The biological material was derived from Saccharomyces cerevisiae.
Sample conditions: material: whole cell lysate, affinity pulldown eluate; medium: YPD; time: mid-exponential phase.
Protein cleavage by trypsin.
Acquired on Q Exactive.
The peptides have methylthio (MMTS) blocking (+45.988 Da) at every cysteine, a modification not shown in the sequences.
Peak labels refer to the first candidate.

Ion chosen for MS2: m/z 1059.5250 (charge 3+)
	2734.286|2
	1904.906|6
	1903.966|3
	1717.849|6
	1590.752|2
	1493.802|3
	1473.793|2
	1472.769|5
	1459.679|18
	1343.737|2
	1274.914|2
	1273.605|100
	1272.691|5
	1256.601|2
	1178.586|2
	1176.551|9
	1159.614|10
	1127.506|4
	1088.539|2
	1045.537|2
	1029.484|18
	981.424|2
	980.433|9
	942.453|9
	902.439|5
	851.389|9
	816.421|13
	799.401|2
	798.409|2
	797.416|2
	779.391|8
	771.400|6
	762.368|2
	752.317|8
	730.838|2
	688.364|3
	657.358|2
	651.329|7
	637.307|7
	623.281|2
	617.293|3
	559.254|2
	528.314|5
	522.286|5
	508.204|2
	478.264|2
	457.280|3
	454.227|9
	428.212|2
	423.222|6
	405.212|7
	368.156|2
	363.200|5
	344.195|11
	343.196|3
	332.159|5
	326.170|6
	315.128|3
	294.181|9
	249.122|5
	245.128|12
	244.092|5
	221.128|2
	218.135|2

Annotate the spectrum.
294.181 -> y2 | 423.222 -> y3 | 522.286 -> y4 | 651.329 -> y5 | 326.170 -> y5(2+) | 779.391 -> y6 | 942.453 -> y7 | 1029.484 -> y8 | 1176.551 -> y9 | 1273.605 -> y10 | 637.307 -> y10(2+) | 1459.679 -> y11 | 363.200 -> b3 | 688.364 -> b6 | 816.421 -> b7 | 1159.614 -> b10 | 1272.691 -> b11 | 1343.737 -> b12 | 1472.769 -> b13 | 1717.849 -> b15 | 405.212 -> y3-18 | 762.368 -> y6-17 | 798.409 -> b7-18 | 799.401 -> b7-17 | 244.092 -> int(EN) | 245.128 -> int(PF) | 315.128 -> int(AEN) | 332.159 -> int(PFS) | 344.195 -> int(PFV) | 428.212 -> int(LAEN) | 454.227 -> int(PDLQ) | 457.280 -> int(PFVL) | 508.204 -> int(SYQE) | 528.314 -> int(PFVLA) | 623.281 -> int(PFSYQ) | 657.358 -> int(PFVLAE) | 752.317 -> int(PFSYQE)

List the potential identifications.
AKYPDLQPFVLAENMWPFSYQEVEFK
Conf.: strong